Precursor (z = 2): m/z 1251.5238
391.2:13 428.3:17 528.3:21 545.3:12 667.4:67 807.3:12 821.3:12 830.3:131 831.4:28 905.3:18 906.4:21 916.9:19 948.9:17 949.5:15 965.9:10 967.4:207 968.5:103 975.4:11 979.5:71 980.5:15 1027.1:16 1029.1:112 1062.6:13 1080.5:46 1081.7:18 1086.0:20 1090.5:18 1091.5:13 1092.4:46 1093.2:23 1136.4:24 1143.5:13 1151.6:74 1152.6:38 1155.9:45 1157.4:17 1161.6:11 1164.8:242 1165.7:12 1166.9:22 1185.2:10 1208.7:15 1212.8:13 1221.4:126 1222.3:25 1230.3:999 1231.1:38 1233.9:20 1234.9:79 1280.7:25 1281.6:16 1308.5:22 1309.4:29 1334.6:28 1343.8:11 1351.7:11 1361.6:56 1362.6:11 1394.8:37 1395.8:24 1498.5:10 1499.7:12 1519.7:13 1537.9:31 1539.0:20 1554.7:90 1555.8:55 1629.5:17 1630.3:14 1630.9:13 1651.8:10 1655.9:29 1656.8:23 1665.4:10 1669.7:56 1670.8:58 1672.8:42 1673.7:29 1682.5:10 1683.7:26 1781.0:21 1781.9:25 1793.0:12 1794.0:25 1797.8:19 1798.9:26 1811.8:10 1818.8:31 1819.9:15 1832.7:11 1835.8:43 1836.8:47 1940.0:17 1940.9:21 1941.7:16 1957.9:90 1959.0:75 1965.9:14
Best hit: [Carbamyl]-MGTIVC[Carbamidomethyl]QDC[Carbamidomethyl]NEAIHYFEDEK, probability 80%
Precursor neutral mass: 2501.033 Da
Fragment assignments: 1164.8 y19²⁺ | 967.4 y7 | 830.3 y6 | 1029.1 y16²⁺ | 968.5 y7 M+1 | 1957.9 y15 | 1554.7 y12 | 1959.0 y15 M+1 | 1151.6 y9 | 979.5 y15²⁺ | 667.4 y5 | 1670.8 y13 M+1 | 1669.7 y13 | 1555.8 y12 M+1 | 1836.8 b15 M+1 | 1835.8 b15 | 1672.8 b14 | 1152.6 y9 M+1 | 1394.8 y11 | 1818.8 b15-NH3 | 1673.7 b14 M+1 | 1334.6 b11-NH3 | 831.4 y6 M+1 | 1280.7 y10 | 1395.8 y11 M+1 | 528.3 b5-NH3 | 1281.6 y10 M+1 | 1819.9 b15-NH3 M+1 | 391.2 y3

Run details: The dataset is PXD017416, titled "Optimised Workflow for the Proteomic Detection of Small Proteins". The analysed material came from Bacillus subtilis subsp. subtilis str. 168. Conditions of this sample: strain: 168 trp+; material: cells; extract: Lys-C digest; method: LTQ Orbitrap Elite, CID. Ion dissociation was performed by CID. MS2 resolution: low (0.5 m/z tolerance).